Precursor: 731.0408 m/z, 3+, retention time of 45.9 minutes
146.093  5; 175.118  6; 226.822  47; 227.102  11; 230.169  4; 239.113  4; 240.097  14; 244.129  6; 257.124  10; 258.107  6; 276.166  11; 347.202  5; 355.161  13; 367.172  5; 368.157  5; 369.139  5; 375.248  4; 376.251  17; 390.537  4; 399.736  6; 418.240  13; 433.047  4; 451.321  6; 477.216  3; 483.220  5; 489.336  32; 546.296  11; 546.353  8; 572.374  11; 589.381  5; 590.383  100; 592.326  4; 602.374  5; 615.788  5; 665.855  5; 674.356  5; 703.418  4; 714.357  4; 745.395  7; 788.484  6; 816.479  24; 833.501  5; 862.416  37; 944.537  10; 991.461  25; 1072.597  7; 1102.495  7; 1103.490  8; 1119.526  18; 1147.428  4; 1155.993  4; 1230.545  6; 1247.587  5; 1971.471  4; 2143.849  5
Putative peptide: [TMTpro]-ALTPEQQQEMGQQAATR (confidence 0.99)
Precursor mass error: -0.8 ppm | Explained intensity: 72% | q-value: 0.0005 | Order not shown by the fragments: P4-E5, M10-G11
Identified fragments: 590.38: b3 | 862.42: y8 | 489.34: b2 | 991.46: y9 | 816.48: b5 | 1119.53: y10 | 376.25: b1 | 240.10: internal-EQ-H2O | 355.16: internal-PEQ | 418.24: y4 | 572.37: b3-H2O | 227.10: internal-PE | 546.30: y5 | 276.17: y2 | 944.54: b6 | 257.12: internal-QQ | 1103.49: y10-NH3 M+1 | 1072.60: b7 | 1102.50: y10-NH3 | 1230.55: y11-NH3 | 788.48: a5 | 175.12: y1 | 244.13: internal-AAT | 258.11: internal-EQ | 1247.59: y11 | 483.22: internal-PEQQ | 347.20: y3 | 674.36: y6 | 714.36: y7-NH3

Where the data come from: The protease here was trypsin. Mass spectrometer: Orbitrap Fusion Lumos.